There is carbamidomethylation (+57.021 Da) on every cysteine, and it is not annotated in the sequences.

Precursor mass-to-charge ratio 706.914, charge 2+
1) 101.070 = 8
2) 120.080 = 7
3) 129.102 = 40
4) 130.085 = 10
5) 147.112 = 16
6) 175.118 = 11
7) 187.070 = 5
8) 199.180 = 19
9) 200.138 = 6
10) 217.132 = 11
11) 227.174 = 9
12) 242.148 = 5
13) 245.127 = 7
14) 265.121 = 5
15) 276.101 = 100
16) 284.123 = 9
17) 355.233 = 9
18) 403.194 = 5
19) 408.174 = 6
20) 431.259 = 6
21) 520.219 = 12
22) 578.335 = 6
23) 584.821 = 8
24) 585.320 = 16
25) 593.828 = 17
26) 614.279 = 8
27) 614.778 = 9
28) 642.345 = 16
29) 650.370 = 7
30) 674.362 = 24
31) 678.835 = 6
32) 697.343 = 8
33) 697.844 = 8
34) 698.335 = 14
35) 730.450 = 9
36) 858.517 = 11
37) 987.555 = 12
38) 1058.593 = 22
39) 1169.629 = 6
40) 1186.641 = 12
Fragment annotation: 101.07 imm(Q); 129.10 y1-H2O; 130.09 y1-NH3; 147.11 y1; 199.18 a2; 227.17 b2; 355.23 b3; 584.82 y10-H2O^2+; 585.32 y10-NH3^2+; 593.83 y10^2+; 650.37 y11^2+; 730.45 y6; 858.52 y7; 987.56 y8; 1058.59 y9; 1169.63 y10-NH3; 1186.64 y10
Peptide candidates:
1) LLQAEQSLRNLK | 99%
Modifications: none | Monoisotopic mass: 1411.8147 Da | Share of listed intensity explained: 44% | Residues the ladder does not order: S7-L11

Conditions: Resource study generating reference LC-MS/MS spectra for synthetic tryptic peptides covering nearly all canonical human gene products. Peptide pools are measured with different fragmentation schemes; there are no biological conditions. Sample conditions: run type: standard. The fragmentation method was HCD. No biological sample was used; the peptides were synthesised.